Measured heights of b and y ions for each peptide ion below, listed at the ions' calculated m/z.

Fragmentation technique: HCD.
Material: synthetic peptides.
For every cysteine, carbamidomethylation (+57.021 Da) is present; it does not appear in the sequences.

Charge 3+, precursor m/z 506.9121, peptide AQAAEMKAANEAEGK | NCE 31
147.113:4 <y1>
200.103:44 <b2>
204.134:21 <y2>
271.140:10 <b3>
333.177:6 <y3>
404.214:9 <y4>
459.238:8 <y9^2>
524.758:18 <y10^2>
533.257:5 <y5>
589.280:9 <y11^2>
624.798:30 <y12^2>
647.299:9 <y6>
660.317:100 <y13^2>
718.337:16 <y7>
724.346:3 <y14^2>
789.374:37 <y8>
917.469:14 <y9>
1048.509:6 <y10>
1177.552:2 <y11>

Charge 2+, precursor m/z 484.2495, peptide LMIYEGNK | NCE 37
147.113:19 <y1>
245.132:68 <b2>
261.156:29 <y2>
318.177:90 <y3>
358.216:2 <b3>
447.220:64 <y4>
610.283:100 <y5>
707.343:2 <b6>
723.367:79 <y6>
854.408:24 <y7>

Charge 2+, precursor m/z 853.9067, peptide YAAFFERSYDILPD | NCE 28
231.098:100 <y2>
235.108:4 <b2>
306.145:2 <b3>
344.182:9 <y3>
625.777:12 <b10^2>
682.320:2 <b11^2>
1135.521:1 <b9>
1250.548:15 <b10>
1254.600:1 <y10>
1363.632:16 <b11>
1476.716:42 <b12>

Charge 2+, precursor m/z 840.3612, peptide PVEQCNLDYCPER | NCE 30
175.119:29 <y1>
197.128:82 <b2>
304.162:3 <y2>
326.171:66 <b3>
401.214:84 <y3>
454.230:34 <b4>
561.245:55 <y4>
614.260:13 <b5>
677.779:3 <y10^2>
724.308:97 <y5>
728.303:11 <b6>
742.301:8 <y11^2>
839.335:100 <y6>
841.387:18 <b7>
952.419:42 <y7>
956.414:24 <b8>
1066.462:71 <y8>
1119.478:3 <b9>
1226.493:89 <y9>
1279.508:3 <b10>
1354.551:63 <y10>
1483.594:89 <y11>
1582.662:13 <y12>

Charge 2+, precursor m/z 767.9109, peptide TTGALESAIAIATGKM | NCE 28
150.058:3 <y1>
203.103:43 <b2>
260.124:25 <b3>
278.153:9 <y2>
331.161:64 <b4>
335.175:29 <y3>
436.222:46 <y4>
444.245:34 <b5>
507.260:99 <y5>
546.292:2 <y11^2>
573.288:18 <b6>
602.834:2 <y12^2>
620.344:37 <y6>
660.320:6 <b7>
666.863:2 <y14^2>
691.381:58 <y7>
693.385:2 <b15^2>
717.387:5 <y15^2>
731.357:14 <b8>
804.465:42 <y8>
844.441:11 <b9>
875.502:35 <y9>
915.478:16 <b10>
962.534:92 <y10>
1028.562:11 <b11>
1091.577:100 <y11>
1099.599:6 <b12>
1200.647:3 <b13>
1204.661:54 <y12>
1275.698:9 <y13>
1332.719:43 <y14>

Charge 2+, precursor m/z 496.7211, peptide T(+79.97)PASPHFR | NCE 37
175.119:13 <y1>
278.653:8 <y4^2>
279.074:2 <b2>
322.187:8 <y2>
406.214:8 <y7^2>
459.246:9 <y3>
556.299:56 <y4>
643.331:100 <y5>
714.368:39 <y6>
811.421:29 <y7>

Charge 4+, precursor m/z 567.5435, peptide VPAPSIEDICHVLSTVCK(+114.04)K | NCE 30
147.113:8 <y1>
197.128:21 <b2>
268.166:15 <b3>
275.144:8 <y3^2>
324.679:7 <y4^2>
375.202:4 <y5^2>
389.251:13 <y2>
452.250:14 <b5>
549.281:100 <y3>
565.334:13 <b6>
593.324:5 <y9^2>
610.292:37 <b11^2>
648.350:30 <y4>
659.827:52 <b12^2>
667.336:40 <y16^3>
673.339:16 <y10^2>
691.015:3 <y17^3>
694.377:5 <b7>
716.369:37 <b13^2>
729.881:7 <y11^2>
749.397:9 <y5>
759.885:17 <b14^2>
787.395:20 <y12^2>
809.404:13 <b8>
810.409:10 <b15^2>
836.429:15 <y6>
851.916:15 <y13^2>
908.458:7 <y14^2>
922.488:3 <b9>
949.514:11 <y7>
951.974:6 <y15^2>
1000.501:7 <y16^2>
1048.582:3 <y8>
1082.519:4 <b10>

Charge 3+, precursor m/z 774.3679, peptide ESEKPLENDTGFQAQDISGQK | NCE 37
147.113:27 <y1>
217.082:13 <b2>
275.171:9 <y2>
332.193:42 <y3>
419.225:100 <y4>
532.309:39 <y5>
647.336:52 <y6>
684.356:8 <b6>
775.394:37 <y7>
813.399:11 <b7>
846.432:95 <y8>
927.442:7 <b8>
974.490:34 <y9>
1042.469:10 <b9>
1121.559:14 <y10>
1178.580:15 <y11>
1200.538:13 <b11>

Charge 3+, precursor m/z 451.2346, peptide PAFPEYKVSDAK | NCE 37
147.113:45 <y1>
169.097:100 <b2>
218.150:100 <y2>
316.166:27 <b3>
324.190:2 <y6^2>
333.177:10 <y3>
405.721:2 <y7^2>
413.218:10 <b4>
420.209:38 <y4>
470.243:1 <y8^2>
510.263:2 <b9^2>
518.769:21 <y9^2>
519.277:57 <y5>
542.261:9 <b5>
592.303:1 <y10^2>
647.372:19 <y6>
705.324:4 <b6>
810.436:25 <y7>
939.478:15 <y8>
1019.520:1 <b9>
1036.531:13 <y9>

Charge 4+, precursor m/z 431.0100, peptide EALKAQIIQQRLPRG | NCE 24
323.198:6 <y8^3>
329.193:2 <y3>
360.893:2 <y9^3>
363.722:5 <y6^2>
427.254:4 <b11^3>
427.751:70 <y7^2>
442.277:1 <y4>
464.949:3 <b12^3>
469.956:53 <y12^3>
484.293:100 <y8^2>
507.651:38 <y13^3>
531.330:9 <y14^3>
540.835:57 <y9^2>
604.865:6 <y10^2>
640.383:15 <y11^2>

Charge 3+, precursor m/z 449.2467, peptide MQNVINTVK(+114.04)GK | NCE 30
147.113:6 <y1>
204.134:14 <y2>
260.106:33 <b2>
273.174:2 <y4^2>
323.698:1 <y5^2>
374.149:49 <b3>
446.272:100 <y3>
473.218:61 <b4>
545.341:31 <y4>
586.302:11 <b5>
646.388:29 <y5>
700.345:6 <b6>
760.431:37 <y6>
801.392:4 <b7>
873.515:4 <y7>
972.584:2 <y8>

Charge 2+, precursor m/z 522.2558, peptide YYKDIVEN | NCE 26
133.061:100 <y1>
262.103:25 <y2>
327.134:8 <b2>
361.172:7 <y3>
570.256:14 <b4>
683.340:32 <b5>
717.378:42 <y6>
782.408:48 <b6>
880.441:15 <y7>
911.451:34 <b7>

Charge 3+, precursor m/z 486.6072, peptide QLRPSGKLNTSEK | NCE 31
147.113:70 <y1>
276.155:15 <y2>
346.185:15 <y6^2>
363.187:22 <y3>
384.230:7 <b7^2>
398.251:15 <b3>
410.232:7 <y7^2>
438.743:7 <y8^2>
440.772:33 <b8^2>
464.235:44 <y4>
482.259:4 <y9^2>
497.793:11 <b9^2>
530.785:33 <y10^2>
548.317:7 <b10^2>
578.278:100 <y5>
582.336:7 <b5>
591.833:4 <b11^2>
608.836:37 <y11^2>
639.357:44 <b6>
656.354:41 <b12^2>
665.378:67 <y12^2>
691.362:93 <y6>
767.452:41 <b7>
819.457:7 <y7>
880.536:4 <b8>